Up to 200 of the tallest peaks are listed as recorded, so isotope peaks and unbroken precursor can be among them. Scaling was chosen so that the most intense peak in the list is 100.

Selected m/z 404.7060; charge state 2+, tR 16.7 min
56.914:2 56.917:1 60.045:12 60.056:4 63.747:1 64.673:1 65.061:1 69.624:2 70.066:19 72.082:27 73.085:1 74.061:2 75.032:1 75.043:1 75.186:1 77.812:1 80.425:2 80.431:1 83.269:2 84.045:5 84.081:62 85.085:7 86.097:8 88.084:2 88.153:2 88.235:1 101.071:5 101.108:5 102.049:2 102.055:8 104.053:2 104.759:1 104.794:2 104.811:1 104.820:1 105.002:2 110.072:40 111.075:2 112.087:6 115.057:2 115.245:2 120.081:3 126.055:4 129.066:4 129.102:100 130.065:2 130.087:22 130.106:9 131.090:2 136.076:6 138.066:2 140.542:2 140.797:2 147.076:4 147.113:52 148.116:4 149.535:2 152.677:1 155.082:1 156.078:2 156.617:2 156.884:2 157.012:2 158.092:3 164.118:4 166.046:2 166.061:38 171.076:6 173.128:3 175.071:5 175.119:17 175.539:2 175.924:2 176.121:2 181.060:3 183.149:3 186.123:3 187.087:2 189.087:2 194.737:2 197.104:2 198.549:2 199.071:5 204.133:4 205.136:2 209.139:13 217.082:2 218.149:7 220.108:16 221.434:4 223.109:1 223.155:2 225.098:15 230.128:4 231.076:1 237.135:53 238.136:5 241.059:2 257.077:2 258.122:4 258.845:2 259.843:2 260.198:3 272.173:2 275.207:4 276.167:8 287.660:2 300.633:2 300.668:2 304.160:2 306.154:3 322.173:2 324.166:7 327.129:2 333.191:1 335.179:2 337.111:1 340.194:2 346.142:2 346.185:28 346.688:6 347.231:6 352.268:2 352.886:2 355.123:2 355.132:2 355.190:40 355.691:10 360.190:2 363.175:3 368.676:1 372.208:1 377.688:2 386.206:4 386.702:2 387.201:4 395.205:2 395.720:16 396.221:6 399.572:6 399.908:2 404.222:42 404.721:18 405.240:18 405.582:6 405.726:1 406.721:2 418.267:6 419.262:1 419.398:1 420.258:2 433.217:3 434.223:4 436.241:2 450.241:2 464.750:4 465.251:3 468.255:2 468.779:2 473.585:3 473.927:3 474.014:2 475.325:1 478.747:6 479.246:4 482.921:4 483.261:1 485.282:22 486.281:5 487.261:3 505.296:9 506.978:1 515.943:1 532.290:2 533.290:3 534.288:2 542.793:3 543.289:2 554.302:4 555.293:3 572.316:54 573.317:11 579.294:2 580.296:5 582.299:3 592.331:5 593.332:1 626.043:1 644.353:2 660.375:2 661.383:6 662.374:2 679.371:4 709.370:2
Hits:
* ESSSASLK - 0.90
Mods: none
Mass error: +0.0 ppm
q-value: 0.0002
Organism: Homo sapiens
Neutral mass: 807.397 Da
Stretches of unproven order: E1-S2
Fragment annotation: [(60.045, "immonium S"), (84.045, "immonium E-H2O"), (84.081, "immonium K-NH3"), (85.085, "immonium K-NH3 iso1"), (86.097, "immonium L/I"), (101.108, "immonium K"), (102.055, "a1"), (129.102, "y1-H2O"), (130.087, "y1-NH3"), (130.106, "y1-H2O iso1"), (131.090, "y1-NH3 iso1"), (147.113, "y1"), (148.116, "y1 iso1"), (189.087, "a2"), (199.071, "b2-H2O"), (217.082, "b2"), (260.198, "y2"), (287.660, "y6-H2O 2+"), (347.231, "y3"), (418.267, "y4"), (505.296, "y5"), (592.331, "y6"), (593.332, "y6 iso1")]

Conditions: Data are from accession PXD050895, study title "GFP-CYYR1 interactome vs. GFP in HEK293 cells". The sample analysed here came from Homo sapiens. Sample conditions: strain: HEK293; material: cell lysate; extract: GFP-Trap affinity pull-down. Proteins were cut into peptides with trypsin. How were the spectra acquired? On Q Exactive HF-X, using HCD.